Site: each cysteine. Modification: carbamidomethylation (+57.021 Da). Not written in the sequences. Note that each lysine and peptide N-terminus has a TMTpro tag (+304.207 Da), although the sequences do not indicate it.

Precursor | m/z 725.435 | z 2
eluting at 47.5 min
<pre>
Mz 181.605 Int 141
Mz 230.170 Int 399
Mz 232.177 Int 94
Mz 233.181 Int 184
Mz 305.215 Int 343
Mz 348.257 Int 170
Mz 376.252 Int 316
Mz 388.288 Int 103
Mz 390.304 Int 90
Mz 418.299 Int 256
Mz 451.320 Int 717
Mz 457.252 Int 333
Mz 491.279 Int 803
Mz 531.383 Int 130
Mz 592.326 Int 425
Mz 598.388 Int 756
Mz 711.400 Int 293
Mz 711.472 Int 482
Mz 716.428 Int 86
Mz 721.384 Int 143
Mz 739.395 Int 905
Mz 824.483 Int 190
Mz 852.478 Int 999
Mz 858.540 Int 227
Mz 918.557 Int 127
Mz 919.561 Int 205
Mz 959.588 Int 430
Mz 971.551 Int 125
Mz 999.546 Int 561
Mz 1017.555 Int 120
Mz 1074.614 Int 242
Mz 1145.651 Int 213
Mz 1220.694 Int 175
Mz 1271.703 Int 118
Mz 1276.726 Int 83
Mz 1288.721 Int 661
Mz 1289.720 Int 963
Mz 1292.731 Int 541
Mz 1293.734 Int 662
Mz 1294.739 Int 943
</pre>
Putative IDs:
1. ADTFLFK [secure]
Mods: only the fixed ones
Formula: C57[13C]14H110N10[15N]4O17
Share of listed intensity explained: 56%
Cleavages seen: 6 of 6
From protein: Isopentenyl-diphosphate Delta-isomerase 1 (Idi1, P58044)
Protein positions: 201-207
Ion assignments: {"451.320": "y1", "598.388": "y2", "711.472": "y3", "858.540": "y4", "959.588": "y5", "1074.614": "y6", "376.252": "b1", "491.279": "b2", "592.326": "b3", "739.395": "b4", "852.478": "b5", "999.546": "b6", "721.384": "b4-H2O", "348.257": "a1", "711.400": "a4", "824.483": "a5", "971.551": "a6", "716.428": "parent-H2O^2+", "305.215": "whole tag"}

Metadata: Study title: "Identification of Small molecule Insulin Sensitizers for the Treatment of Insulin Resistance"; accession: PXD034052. Sample species: Mus musculus. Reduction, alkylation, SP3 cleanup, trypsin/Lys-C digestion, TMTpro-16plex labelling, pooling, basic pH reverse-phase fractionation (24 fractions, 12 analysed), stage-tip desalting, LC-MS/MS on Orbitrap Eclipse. Recorded for this sample: multiplex: pooled TMTpro-16plex channels of mixed experimental conditions. The enzyme used for digestion was trypsin. Spectra were recorded on Orbitrap Eclipse using HCD fragmentation.